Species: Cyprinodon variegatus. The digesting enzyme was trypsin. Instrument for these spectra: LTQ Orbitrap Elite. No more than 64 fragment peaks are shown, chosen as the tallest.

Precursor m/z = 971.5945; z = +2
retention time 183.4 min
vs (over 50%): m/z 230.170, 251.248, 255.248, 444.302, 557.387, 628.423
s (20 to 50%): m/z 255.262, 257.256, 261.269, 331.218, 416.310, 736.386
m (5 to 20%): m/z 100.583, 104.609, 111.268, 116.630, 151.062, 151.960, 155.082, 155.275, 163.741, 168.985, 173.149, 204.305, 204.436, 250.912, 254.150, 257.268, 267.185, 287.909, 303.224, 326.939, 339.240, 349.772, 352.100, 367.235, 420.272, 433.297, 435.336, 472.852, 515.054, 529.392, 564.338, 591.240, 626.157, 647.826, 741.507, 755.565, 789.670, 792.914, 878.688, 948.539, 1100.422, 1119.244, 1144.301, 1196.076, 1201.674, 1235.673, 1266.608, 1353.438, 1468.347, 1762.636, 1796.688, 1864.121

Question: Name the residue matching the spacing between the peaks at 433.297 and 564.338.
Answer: The gap comes to 131.041. The residue that fits is methionine (M), residue mass 131.040.

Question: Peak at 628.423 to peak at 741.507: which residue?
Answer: Gap: 113.084 | Match: leucine or isoleucine (L/I) | Residue mass: 113.084

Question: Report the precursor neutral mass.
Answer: That works out to 1941.174 Da: (m/z − 1.00728) × 2.

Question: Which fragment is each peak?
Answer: 433.297 is y2 | 564.338 is y3 | 736.386 is y5 | 948.539 is y7 | 1201.674 is y10 | 331.218 is b1 | 444.302 is b2 | 557.387 is b3 | 628.423 is b4 | 741.507 is b5 | 303.224 is a1 | 416.310 is a2 | 529.392 is a3 | 254.150 is int. PGV | 367.235 is int. LPGV | 230.170 is tag ion

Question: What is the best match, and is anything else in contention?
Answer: (+229.16)-TLLALPGVLVGDMGK(+229.16)
Chance of being right: 0.99

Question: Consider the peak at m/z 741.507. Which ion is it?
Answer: m/z 741.507 = b5; the first 5 residues (TLLAL), charge 1+.

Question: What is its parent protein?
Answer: Acyl-coenzyme A oxidase (A0A3Q2GIA7), residues 197 to 211; the same sequence is also encoded elsewhere (other genes: 1).